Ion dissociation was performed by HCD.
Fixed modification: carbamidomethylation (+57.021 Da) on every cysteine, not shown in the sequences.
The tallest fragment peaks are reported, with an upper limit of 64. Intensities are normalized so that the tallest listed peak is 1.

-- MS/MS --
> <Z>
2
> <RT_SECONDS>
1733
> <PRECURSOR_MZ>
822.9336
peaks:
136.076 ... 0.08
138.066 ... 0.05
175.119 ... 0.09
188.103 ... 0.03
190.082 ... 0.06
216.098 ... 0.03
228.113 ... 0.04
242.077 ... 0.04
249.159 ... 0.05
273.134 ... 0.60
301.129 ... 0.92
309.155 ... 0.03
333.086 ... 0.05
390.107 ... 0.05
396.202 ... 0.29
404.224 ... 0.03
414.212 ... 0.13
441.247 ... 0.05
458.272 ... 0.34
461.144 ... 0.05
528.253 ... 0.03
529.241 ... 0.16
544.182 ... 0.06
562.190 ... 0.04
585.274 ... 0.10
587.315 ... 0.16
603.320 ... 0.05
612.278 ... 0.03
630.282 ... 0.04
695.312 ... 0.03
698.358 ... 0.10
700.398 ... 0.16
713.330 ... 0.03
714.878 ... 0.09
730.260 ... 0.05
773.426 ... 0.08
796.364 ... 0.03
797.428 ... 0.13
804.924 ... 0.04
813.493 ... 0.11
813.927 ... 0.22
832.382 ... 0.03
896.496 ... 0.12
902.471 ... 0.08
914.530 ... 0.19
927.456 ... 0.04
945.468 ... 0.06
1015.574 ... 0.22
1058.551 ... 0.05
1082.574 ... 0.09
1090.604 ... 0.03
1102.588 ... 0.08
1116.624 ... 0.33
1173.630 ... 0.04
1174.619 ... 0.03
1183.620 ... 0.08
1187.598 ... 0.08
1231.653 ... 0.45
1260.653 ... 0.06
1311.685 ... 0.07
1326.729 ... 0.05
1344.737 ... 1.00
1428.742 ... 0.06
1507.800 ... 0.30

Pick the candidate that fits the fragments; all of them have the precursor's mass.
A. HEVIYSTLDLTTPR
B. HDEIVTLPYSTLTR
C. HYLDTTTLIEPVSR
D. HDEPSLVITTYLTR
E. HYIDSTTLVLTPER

Final answer: C, HYLDTTTLIEPVSR.

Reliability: 99%
Peak annotations:
Imm-Y 136.076
y1 175.119
a2 273.134
b2 301.129
b3-H2O 396.202
b3 414.212
y4-NH3 441.247
y4 458.272
b4 529.241
y5 587.315
b5-H2O 612.278
b5 630.282
y6 700.398
b6-H2O 713.330
p-H2O++ 813.927
b7 832.382
y8 914.530
b8-H2O 927.456
b8 945.468
y9 1015.574
b9 1058.551
y10 1116.624
b10 1187.598
y11 1231.653
y12-H2O 1326.729
y12 1344.737
y13 1507.800